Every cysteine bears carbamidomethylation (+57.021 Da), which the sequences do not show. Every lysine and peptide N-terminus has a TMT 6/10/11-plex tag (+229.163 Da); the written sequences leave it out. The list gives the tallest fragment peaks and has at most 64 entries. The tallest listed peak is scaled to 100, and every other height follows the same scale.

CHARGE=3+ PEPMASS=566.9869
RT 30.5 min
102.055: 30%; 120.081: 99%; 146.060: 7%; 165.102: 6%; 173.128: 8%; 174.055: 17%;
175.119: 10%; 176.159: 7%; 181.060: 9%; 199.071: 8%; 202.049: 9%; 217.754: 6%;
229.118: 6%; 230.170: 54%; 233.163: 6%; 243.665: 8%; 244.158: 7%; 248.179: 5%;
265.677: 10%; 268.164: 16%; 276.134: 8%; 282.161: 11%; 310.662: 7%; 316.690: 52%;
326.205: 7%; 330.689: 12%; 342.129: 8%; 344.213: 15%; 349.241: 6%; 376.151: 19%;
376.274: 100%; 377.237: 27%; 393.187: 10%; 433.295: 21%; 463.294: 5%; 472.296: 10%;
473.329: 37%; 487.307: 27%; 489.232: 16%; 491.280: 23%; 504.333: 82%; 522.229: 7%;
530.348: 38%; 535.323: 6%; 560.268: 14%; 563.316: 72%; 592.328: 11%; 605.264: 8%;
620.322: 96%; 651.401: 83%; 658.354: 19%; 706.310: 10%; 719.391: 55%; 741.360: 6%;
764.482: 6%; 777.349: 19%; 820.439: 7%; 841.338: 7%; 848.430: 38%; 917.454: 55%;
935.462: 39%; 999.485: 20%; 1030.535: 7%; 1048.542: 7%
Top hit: NFEVESLFQK, near certain, 99%
Modified residues: only the fixed ones
Calculated monoisotopic mass: 1697.9394 Da
Error: -0.3 ppm
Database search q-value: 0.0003
Protein match: Mitogen-activated protein kinase kinase kinase 1 (MAP3K1, A0A8V0YIE3)
Location: 253-262
Observed mass: 1697.939 Da
Order not shown by the fragments: none
Fragment annotation: y1 376.274 | imm(F) 120.081 | b3 620.322 | y3 651.401 | y2 504.333 | b6-H2O 917.454 | b4 719.391 | tag ion 230.170 | b6 935.462 | b5 848.430 | imm(E) 102.055 | y2-NH3 487.307 | b2 491.280 | b1 344.213 | a3 592.328 | int FQ 276.134 | a5 820.439 | b7-H2O 1030.535 | b7 1048.542 | y2-NH3^2+ 244.158 | y3^2+ 326.205 | int EV 229.118 | y4 764.482

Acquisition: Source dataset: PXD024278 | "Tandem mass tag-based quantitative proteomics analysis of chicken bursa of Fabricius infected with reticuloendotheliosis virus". Species of origin: Gallus gallus. Sample conditions: strain: specific-pathogen-free chicken; material: bursa of Fabricius; fraction: 5. The peptides come from proteins digested with trypsin. MS instrument: Q Exactive Plus | fragmentation: HCD.